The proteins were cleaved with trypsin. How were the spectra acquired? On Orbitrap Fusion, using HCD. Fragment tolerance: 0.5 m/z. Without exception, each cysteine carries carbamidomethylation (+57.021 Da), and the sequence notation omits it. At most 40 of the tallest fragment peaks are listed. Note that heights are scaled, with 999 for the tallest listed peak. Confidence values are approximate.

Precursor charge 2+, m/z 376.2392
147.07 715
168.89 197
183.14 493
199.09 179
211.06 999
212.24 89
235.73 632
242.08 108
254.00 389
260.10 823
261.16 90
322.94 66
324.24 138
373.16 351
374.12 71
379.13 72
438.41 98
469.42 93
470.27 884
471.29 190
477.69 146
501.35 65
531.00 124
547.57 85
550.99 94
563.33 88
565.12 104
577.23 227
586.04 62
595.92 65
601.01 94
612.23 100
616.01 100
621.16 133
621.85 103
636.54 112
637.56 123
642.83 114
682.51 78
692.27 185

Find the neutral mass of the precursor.
From (m/z − 1.00728) × 2 we get 750.464 Da.

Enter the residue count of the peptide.
The peptide is 7 residues long.

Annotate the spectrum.
y1 +K (147.07), y2 +L (260.10), y3 +L (373.16), y4 +P (470.27), y4++ (235.73), b2 +[Gln->pyro-Glu]-QV (211.06), b4 +AP (379.13), y2-H2O (242.08), a2 (183.14), a3 (254.00), y3 M+1 (374.12), y4 M+1 (471.29)

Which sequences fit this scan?
1. [Gln->pyro-Glu]-QVAPLLK [confident]

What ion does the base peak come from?
m/z 211.06, ion b2, the first 2 residues (QV), charge 1+.

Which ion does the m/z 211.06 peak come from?
m/z 211.06 is due to b2, that is, the first 2 residues (QV), charge 1+.

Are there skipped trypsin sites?
It has none.

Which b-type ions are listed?
b2 and b4.